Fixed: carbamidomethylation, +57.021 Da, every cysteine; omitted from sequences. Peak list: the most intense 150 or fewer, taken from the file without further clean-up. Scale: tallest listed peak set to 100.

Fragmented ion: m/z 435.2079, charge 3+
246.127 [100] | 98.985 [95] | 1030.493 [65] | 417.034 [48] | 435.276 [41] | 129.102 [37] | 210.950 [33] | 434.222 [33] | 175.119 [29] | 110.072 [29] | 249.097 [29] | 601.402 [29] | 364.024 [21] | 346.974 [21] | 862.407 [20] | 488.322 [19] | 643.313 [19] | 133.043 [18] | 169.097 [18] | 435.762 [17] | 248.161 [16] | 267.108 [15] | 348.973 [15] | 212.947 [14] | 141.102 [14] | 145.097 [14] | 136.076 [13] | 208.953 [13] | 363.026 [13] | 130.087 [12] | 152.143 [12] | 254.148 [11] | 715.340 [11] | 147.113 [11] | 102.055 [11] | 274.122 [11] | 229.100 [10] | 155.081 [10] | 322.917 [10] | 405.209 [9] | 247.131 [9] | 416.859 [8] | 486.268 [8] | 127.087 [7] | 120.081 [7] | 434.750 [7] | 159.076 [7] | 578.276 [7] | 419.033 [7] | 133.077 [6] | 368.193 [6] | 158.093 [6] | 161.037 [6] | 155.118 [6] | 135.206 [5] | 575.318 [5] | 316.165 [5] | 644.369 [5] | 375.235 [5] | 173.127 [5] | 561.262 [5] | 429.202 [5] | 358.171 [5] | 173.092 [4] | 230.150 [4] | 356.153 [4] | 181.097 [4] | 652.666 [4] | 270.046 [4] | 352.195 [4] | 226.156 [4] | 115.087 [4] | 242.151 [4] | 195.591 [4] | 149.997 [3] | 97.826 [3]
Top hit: CLPAFHNSETK
Match probability: 99%
Chemical formula: C56H86N16O18S
Explained intensity: 33%
Cleavages seen: 6 of 10
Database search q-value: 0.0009
From protein: Ornithine carbamoyltransferase, catabolic (arcB, P08308)
Specificity: one end was not made by the enzyme
Ion assignments:
246.13  a2
1030.49  y9
129.10  y1-H2O
110.07  imm. H
862.41  y7
133.04  a1
248.16  y2
130.09  y1-NH3
715.34  y6
147.11  y1
102.06  imm. E
274.12  b2
247.13  a2 isotope
120.08  imm. F
578.28  y5
316.17  internal PAF
429.20  precursor-H2O+++
358.17  y6++
230.15  y2-H2O

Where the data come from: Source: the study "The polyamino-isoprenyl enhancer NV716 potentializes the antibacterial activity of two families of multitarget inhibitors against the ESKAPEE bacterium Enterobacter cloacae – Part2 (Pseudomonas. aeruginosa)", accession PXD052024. Organism(s): Pseudomonas aeruginosa BWHPSA046. The sample: strain: PAO1; material: total cell lysate; extract: streptavidin enrichment of desthiobiotin-clicked proteins. Proteins were proteolysed with trypsin. Mass spectrometer used: Q Exactive Plus. Note that fragments of known charge are reported as if singly charged.